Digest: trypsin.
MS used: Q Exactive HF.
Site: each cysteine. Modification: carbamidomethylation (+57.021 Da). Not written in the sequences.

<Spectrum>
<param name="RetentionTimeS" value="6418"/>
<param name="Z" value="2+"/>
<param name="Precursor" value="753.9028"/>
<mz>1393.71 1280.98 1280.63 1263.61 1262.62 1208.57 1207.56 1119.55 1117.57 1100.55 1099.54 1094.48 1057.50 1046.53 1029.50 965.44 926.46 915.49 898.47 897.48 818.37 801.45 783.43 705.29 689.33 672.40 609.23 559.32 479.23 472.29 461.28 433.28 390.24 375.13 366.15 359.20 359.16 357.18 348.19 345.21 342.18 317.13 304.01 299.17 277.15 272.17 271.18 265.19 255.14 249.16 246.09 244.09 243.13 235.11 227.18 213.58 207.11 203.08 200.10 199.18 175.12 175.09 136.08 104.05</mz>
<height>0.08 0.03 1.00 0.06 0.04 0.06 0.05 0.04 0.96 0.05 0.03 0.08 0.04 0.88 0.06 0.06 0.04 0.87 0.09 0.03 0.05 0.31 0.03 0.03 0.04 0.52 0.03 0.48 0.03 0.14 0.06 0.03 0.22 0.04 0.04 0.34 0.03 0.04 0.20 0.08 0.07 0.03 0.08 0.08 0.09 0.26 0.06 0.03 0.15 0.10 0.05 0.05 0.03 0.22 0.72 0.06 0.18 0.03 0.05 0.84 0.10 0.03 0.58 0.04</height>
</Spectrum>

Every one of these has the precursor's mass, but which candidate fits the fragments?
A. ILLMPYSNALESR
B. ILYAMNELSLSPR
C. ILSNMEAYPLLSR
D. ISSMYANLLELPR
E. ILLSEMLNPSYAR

B, that is, ILYAMNELSLSPR. Count the b and y ions that match: 4 for A, 15 for B, 4 for C, 3 for D and 4 for E.

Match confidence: confident
Fragment assignments: 175.12 -> y1; 272.17 -> y2; 359.20 -> y3; 472.29 -> y4; 559.32 -> y5; 672.40 -> y6; 801.45 -> y7; 915.49 -> y8; 1046.53 -> y9; 1117.57 -> y10; 1280.63 -> y11; 1393.71 -> y12; 227.18 -> b2; 390.24 -> b3; 461.28 -> b4; 255.14 -> y2-NH3; 342.18 -> y3-NH3; 783.43 -> y7-H2O; 897.48 -> y8-H2O; 898.47 -> y8-NH3; 1029.50 -> y9-NH3; 1100.55 -> y10-NH3; 1262.62 -> y11-H2O; 1263.61 -> y11-NH3; 689.33 -> b6-NH3; 818.37 -> b7-NH3; 199.18 -> a2; 433.28 -> a4; 175.09 -> int(AM-CO); 203.08 -> int(AM); 207.11 -> int(YA-CO); 235.11 -> int(YA); 243.13 -> int(EL); 244.09 -> int(NE); 246.09 -> int(MN); 249.16 -> int(LY-CO); 277.15 -> int(LY); 317.13 -> int(AMN); 348.19 -> int(LYA); 357.18 -> int(NEL); 366.15 -> int(YAM); 375.13 -> int(MNE); 479.23 -> int(LYAM); 104.05 -> imm. M; 136.08 -> imm. Y